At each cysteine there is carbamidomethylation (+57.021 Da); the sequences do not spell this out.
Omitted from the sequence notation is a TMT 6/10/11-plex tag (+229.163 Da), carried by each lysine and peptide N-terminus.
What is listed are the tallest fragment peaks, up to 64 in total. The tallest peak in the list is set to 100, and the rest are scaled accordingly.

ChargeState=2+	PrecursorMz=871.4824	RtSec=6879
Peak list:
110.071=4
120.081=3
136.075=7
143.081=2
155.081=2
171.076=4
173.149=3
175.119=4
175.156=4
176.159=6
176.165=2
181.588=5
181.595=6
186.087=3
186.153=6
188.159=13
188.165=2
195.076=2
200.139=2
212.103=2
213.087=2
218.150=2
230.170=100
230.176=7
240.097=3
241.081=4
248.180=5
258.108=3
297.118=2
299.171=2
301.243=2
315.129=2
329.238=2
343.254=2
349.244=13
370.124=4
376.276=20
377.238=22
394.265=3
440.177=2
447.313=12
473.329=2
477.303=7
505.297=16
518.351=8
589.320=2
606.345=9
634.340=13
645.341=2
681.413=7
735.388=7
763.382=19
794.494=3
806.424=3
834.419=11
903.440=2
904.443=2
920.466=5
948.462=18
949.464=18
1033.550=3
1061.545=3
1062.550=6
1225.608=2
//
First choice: FQEEANLYAAK
Posterior probability: 50%
Not ruled out: FQEEANIYAAK (50%)
Leucine and isoleucine cannot be told apart here.
Interpreted peaks for the leading candidate: 120.08 (immonium F), 136.08 (immonium Y), 143.08 (internal AA), 186.09 (internal AN), 230.17 (cleaved tag), 240.10 (internal QE-H2O), 258.11 (internal QE), 297.12 (internal EAN-H2O), 299.17 (internal ANL), 315.13 (internal EAN), 349.24 (a1), 376.28 (y1), 377.24 (b1), 447.31 (y2), 477.30 (a2), 505.30 (b2), 518.35 (y3), 606.35 (a3), 634.34 (b3), 681.41 (y4), 735.39 (a4), 763.38 (b4), 794.49 (y5), 806.42 (a5), 834.42 (b5), 920.47 (a6), 948.46 (b6), 949.46 (b6 M+1), 1033.55 (a7), 1061.55 (b7)

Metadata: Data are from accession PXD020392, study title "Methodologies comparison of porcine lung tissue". Sample: Sus scrofa domesticus. Recorded for this sample: material: lung tissue; tmt mix: control and hydrogen sulfide inhalation lung samples; fraction: fraction 4. Digestion enzyme: trypsin. Instrument and fragmentation method: Orbitrap Fusion Lumos, HCD.